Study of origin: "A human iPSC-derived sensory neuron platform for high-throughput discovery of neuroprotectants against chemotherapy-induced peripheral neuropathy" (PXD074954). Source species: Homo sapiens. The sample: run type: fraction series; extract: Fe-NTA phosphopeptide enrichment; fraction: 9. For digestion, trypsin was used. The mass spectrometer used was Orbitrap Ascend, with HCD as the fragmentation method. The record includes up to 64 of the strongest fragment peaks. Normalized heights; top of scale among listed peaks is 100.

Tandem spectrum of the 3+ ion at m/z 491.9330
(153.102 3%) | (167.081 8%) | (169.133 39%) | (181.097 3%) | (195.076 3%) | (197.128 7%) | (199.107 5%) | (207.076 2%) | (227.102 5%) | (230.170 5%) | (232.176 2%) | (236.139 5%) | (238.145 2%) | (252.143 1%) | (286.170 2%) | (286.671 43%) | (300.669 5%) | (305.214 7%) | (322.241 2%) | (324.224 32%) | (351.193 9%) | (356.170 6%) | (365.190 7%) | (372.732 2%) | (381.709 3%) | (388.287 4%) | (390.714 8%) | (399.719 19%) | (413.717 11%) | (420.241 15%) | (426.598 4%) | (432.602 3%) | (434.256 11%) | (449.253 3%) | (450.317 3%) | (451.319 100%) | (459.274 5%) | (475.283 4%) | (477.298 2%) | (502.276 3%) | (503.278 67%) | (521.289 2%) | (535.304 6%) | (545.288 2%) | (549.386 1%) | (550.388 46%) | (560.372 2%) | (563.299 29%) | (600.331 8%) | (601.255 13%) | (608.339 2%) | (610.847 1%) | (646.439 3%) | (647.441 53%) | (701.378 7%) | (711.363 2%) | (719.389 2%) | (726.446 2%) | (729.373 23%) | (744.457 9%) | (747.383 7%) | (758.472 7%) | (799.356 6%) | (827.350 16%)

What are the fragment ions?
- 169.133: int. PV-CO
- 197.128: int. PV
- 199.107: int. PE-CO
- 227.102: int. PE
- 305.214: intact tag
- 324.224: y3^2
- 420.241: b1
- 451.319: y1
- 459.274: parent-H3PO4^3
- 503.278: b2-H3PO4
- 550.388: y2
- 600.331: b3-H3PO4
- 601.255: b2
- 647.441: y3
- 729.373: b4-H3PO4
- 758.472: y4-H2O
- 799.356: a4
- 827.350: b4

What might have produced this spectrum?
[+304.2071]-DT[+79.9663]PEPVK[+304.2071]
Conf.: near certain, 99%
Other possibilities: nothing close

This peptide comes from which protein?
YLP motif-containing protein 1 (YLPM1, P49750), residues 325 to 331.

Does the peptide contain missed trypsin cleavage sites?
Zero.

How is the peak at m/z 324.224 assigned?
m/z: 324.224 | Ion: y3^2 | Description: the last 3 residues (PVK), charge 2+